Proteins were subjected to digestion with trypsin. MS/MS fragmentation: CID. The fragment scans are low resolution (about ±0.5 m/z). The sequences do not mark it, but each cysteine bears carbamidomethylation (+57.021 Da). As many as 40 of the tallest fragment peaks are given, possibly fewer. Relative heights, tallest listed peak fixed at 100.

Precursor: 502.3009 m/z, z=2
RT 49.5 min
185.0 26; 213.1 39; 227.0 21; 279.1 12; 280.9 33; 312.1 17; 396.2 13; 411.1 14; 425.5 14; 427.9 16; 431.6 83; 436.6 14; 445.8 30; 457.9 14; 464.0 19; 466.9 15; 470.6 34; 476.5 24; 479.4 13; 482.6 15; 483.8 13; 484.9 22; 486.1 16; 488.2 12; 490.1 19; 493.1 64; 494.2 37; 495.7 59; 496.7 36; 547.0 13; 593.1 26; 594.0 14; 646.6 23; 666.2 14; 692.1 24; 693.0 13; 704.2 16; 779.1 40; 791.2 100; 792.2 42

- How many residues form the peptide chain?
  9 residues in total.

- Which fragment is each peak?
  464.0: y4
593.1: y5
692.1: y6
791.2: y7
396.2: y7 2+
445.8: y8 2+
213.1: b2
312.1: b3
411.1: b4
185.0: a2
493.1: precursor-H2O 2+
693.0: y6 isotope
792.2: y7 isotope

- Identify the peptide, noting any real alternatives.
  * LVVVEFAAR, probability 0.99

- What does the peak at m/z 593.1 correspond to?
  It is y5 at m/z 593.1: the last 5 residues (EFAAR), charge 1+.